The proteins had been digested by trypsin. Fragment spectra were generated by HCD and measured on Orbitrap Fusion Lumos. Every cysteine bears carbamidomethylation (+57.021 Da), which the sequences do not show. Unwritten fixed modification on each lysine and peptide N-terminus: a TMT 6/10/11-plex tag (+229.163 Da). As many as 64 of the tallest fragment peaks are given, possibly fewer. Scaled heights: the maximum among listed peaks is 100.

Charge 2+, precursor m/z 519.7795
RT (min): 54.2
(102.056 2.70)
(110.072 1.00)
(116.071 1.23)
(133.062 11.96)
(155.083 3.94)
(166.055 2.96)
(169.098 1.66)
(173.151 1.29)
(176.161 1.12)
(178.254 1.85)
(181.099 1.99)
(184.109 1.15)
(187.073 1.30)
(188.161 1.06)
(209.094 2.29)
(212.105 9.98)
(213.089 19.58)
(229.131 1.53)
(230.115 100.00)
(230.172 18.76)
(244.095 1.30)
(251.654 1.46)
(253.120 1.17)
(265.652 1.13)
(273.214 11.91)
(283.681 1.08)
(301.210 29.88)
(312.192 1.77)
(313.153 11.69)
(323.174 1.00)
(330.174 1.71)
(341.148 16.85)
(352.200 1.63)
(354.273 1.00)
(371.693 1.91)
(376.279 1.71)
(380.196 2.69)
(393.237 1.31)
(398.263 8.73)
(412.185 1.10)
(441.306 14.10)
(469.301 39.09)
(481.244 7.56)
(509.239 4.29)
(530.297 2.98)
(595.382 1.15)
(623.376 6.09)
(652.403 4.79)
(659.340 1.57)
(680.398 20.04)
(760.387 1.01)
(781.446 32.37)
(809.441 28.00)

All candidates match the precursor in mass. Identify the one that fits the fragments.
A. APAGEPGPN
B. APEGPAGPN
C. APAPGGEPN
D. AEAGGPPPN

C
Matched b and y ions stand at 6 for A, 5 for B, 8 for C and 5 for D.

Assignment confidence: almost certain, 99%
Annotation: 102.06 is imm(E) | 133.06 is y1 | 155.08 is internal PG | 169.10 is internal PA | 187.07 is internal GE | 212.11 is y2-H2O | 213.09 is y2-NH3 | 230.12 is y2 | 230.17 is intact tag | 244.10 is internal GGE | 273.21 is a1 | 301.21 is b1 | 323.17 is internal PAPG | 341.15 is y3-H2O | 380.20 is internal PAPGG | 398.26 is b2 | 441.31 is a3 | 469.30 is b3 | 509.24 is internal PAPGGE | 595.38 is a5 | 623.38 is b5 | 652.40 is a6 | 680.40 is b6 | 781.45 is a7 | 809.44 is b7